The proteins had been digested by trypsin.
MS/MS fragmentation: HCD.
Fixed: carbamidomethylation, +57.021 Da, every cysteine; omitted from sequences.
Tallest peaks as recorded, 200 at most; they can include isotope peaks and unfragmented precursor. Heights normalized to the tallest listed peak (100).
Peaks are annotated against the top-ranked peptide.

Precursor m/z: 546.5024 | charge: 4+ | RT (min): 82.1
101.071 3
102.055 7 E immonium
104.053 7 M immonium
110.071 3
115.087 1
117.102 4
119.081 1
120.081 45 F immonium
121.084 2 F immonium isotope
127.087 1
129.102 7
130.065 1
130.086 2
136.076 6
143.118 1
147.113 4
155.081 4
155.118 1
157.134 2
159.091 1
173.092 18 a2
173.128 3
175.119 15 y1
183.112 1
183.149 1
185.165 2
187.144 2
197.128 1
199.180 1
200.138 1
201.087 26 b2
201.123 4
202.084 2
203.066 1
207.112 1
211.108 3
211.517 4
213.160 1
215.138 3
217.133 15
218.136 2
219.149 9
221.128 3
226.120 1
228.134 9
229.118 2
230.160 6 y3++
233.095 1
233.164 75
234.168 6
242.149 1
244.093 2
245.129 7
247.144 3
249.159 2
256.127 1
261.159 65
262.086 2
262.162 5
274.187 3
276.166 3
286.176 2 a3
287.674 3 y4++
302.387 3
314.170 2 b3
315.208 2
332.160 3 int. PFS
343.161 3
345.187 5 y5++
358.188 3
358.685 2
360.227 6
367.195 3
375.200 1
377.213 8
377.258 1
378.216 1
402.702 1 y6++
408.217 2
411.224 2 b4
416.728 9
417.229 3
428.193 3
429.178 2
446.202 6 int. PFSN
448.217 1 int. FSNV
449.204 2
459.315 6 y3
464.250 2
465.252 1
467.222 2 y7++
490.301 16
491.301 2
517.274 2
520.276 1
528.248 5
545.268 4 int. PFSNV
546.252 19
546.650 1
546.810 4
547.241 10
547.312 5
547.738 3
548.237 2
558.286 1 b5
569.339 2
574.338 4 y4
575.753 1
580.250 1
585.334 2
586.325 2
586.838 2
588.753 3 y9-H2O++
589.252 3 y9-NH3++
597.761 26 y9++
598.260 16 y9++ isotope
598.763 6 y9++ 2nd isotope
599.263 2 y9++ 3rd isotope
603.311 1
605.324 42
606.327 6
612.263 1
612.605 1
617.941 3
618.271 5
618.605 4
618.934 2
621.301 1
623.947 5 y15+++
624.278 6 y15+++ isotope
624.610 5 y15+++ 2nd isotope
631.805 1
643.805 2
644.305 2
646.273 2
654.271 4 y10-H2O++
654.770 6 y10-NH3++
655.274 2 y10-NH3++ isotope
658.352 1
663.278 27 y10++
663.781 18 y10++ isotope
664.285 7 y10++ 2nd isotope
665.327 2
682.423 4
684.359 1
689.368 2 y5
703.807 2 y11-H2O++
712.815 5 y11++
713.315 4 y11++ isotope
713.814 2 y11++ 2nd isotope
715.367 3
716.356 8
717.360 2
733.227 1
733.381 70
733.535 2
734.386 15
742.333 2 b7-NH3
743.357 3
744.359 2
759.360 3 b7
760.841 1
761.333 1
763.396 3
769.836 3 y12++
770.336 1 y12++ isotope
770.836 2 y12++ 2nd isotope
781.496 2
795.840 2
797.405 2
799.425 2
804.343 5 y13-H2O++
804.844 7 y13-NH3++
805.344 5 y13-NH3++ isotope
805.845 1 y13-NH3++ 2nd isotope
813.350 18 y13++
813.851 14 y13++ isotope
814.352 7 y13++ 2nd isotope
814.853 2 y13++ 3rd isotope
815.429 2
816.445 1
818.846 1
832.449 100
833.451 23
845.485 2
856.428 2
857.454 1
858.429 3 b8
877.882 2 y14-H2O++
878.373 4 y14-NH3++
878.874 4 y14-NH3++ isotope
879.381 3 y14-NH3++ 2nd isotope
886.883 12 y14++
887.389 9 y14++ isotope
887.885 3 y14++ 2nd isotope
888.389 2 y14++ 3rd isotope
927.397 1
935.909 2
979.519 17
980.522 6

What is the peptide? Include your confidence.
AEIPFSNVMTCEDDDKRR - 99%